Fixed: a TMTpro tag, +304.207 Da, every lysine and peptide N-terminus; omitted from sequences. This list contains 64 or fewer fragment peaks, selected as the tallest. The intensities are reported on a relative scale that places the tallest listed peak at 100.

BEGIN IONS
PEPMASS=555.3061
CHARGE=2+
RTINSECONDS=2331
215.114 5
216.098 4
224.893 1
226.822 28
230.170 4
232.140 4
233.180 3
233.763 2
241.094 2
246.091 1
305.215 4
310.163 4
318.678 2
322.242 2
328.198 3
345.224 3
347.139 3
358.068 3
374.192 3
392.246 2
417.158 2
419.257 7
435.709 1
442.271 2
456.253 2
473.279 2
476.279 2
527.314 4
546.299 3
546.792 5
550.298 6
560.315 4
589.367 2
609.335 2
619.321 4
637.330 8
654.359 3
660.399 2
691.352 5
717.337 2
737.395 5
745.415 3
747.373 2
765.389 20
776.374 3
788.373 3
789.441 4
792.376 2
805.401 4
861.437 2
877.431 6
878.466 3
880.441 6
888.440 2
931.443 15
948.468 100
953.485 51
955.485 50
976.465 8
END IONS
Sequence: NMSQIGR [very high]
Calculated monoisotopic mass: 1108.5984 Da
Precursor mass error: -0.6 ppm
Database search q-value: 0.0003
Protein's organism: Bdellovibrio bacteriovorus
Measured neutral mass: 1108.598 Da
Annotated peaks: y2-NH3 215.114, y2 232.140, whole tag 305.215, y3-NH3 328.198, y3 345.224, MSQ internal 347.139, b1 419.257, y4-NH3 456.253, y4 473.279, precursor-H2O²⁺ 546.299, precursor-NH3²⁺ 546.792, b2 550.298, y5 560.315, a3 609.335, b3-H2O 619.321, b3 637.330, y6 691.352, a4 737.395, b4-H2O 747.373, b4 765.389, b5 878.466

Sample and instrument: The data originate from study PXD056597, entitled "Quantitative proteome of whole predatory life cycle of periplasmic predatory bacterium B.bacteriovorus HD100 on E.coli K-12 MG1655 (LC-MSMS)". Species sampled: Bdellovibrio bacteriovorus HD100. The sample: strain: HD100 and K-12 MG1655; material: cell pellet; genotype: wild type; medium: Ca/HEPES buffer. Cleaved with trypsin. Which instrument? Orbitrap Fusion Lumos.